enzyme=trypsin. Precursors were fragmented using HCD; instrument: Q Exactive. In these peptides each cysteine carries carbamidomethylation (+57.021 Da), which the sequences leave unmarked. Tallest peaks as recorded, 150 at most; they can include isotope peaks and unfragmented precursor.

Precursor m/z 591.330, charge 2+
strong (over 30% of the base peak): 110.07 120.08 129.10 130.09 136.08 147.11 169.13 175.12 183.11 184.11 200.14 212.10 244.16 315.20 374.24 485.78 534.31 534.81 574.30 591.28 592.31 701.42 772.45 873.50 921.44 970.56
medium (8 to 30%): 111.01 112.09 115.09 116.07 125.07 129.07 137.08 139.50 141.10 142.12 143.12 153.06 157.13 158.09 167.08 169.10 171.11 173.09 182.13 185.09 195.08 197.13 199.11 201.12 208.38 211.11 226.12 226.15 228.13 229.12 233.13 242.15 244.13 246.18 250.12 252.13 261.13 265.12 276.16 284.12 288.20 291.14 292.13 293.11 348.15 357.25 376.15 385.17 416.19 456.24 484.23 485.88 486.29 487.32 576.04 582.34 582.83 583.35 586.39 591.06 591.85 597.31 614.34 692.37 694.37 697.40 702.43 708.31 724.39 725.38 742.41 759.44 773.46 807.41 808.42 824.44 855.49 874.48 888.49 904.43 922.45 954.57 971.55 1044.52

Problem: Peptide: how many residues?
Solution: The peptide has 12 residues.

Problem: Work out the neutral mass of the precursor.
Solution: Applying (m/z − 1.00728) × 2 yields 1180.645 Da.

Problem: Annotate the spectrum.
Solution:
* 147.11 = y1 +K
* 246.18 = y2 +V
* 374.24 = y4 +GA
* 487.32 = y5 +I
* 586.39 = y6 +V
* 701.42 = y7 +D
* 772.45 = y8 +A
* 873.50 = y9 +T
* 970.56 = y10 +P
* 485.78 = y10++
* 534.31 = y11++ +P
* 212.10 = b2 +NP
* 129.10 = y1-H2O
* 130.09 = y1-NH3
* 855.49 = y9-H2O
* 195.08 = b2-NH3
* 291.14 = b3-H2O
* 292.13 = b3-NH3
* 184.11 = a2
* 228.13 = internal GAV
* 242.15 = internal IGA
* 385.17 = internal PTAD
* 486.29 = y10++ M+1
* 534.81 = y11++ M+1
* 702.43 = y7 M+1

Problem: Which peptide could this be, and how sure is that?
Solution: NPPTADVIGAVK
Reliability: high
Other candidates: none in contention

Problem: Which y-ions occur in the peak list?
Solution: y1, y2, y4, y5, y6, y7, y8, y9, y10 and y11.

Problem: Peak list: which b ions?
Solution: b2.